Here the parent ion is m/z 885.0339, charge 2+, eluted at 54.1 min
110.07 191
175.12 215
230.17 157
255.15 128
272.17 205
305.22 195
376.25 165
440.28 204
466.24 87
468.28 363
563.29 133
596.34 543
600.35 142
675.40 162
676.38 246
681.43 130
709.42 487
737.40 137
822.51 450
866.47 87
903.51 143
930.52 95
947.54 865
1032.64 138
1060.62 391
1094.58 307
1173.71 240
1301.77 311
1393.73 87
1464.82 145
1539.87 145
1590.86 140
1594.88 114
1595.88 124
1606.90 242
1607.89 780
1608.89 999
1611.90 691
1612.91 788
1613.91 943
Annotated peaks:
y1 175.12
y2 272.17
y5 600.35
y6 737.40
y8 947.54
y9 1060.62
y10 1173.71
y11 1301.77
b1 468.28
b2 596.34
b3 709.42
b4 822.51
b6 1032.64
y2-NH3 255.15
y8-NH3 930.52
a1 440.28
a3 681.43
int(LHSQ) 466.24
int(PLHSQ) 563.29
int(PLHSQI) 676.38
imm(H) 110.07
whole tag 305.22
ID: [+304.2071]-YQILPLHSQIPR (high)
Calculated monoisotopic mass: 1768.0320 Da; Bonds covered: 8 of 11; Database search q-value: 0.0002; Protein match: ATP-dependent RNA helicase A (DHX9, Q08211); Position in protein: 681-692; Protein's organism: Homo sapiens; Neutral mass: 1768.053 Da
Likely interfering peptide: [+304.2071]-ALADVEVTYTVQR (2+, m/z 884.99): b4 675.40, y7 866.47, b6 903.51, y9 1094.58, y12 1393.73

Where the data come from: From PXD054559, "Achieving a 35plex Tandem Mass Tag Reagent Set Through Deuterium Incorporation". Sample origin: Homo sapiens. Sample details: material: cells. The protease here was trypsin. Ions fragmented via HCD.